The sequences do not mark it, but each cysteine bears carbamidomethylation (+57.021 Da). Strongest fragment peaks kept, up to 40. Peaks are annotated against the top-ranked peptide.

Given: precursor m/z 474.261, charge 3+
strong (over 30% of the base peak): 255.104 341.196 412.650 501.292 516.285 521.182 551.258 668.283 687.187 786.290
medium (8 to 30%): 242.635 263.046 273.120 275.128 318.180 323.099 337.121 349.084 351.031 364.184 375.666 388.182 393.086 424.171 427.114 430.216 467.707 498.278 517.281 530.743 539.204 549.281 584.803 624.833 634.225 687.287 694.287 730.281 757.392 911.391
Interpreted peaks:
318.18,y4
516.29,y6 +PT
517.28,y10++
275.13,b2 +HH
501.29,b4 +LL
498.28,y6-H2O
Likeliest peptide: HHLLYQLPTGGGK, probability 90%
Matched intensity: 20%; Backbone bonds with an ion: 5 of 12; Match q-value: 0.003

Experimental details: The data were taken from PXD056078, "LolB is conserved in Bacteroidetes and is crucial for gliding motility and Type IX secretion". The origin of the sample is Flavobacterium johnsoniae. Digestion of the proteins employed trypsin. The instrument used was timsTOF Pro.